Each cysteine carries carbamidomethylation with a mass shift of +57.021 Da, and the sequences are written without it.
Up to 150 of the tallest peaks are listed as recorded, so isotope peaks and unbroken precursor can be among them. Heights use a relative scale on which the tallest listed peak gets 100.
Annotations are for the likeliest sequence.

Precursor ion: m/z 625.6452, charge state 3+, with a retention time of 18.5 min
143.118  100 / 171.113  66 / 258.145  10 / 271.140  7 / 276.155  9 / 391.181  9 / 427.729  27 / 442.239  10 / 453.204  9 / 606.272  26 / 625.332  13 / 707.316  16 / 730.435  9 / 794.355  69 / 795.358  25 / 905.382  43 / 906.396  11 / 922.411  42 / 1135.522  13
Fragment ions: 143.12 a2; 794.36 y7; 171.11 b2; 905.38 y8-NH3; 922.41 y8; 427.73 b7++; 606.27 y5; 795.36 y7 isotope; 707.32 y6; 1135.52 y10; 258.15 y2-H2O; 442.24 int(AK(gg)Q); 391.18 y3; 276.16 y2
Proposed sequence: AVAK(gg)QQNVQSTSQDEK, probability 99%
PTMs: a diglycine remnant of ubiquitin on K4 | Formula: C75H127N25O31 | Calculated mass: 1873.9130 Da | Precursor error: +0.4 ppm | Explained intensity: 90% | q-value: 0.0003 | From protein: WASH complex subunit 4 (Washc4, Q3UMB9) | Location: 1086-1101 | Precursor neutral mass: 1873.914 Da | Stretches of unproven order: A1-V2, A3-Q6, S12-Q13, E15-K16

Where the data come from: Material from Mus musculus was analysed. The sample: material: macrophages; treatment: vehicle (PBS); extract: K-ε-GG ubiquitin remnant peptide enrichment. Proteins were subjected to digestion with trypsin. These are HCD spectra acquired on Q Exactive.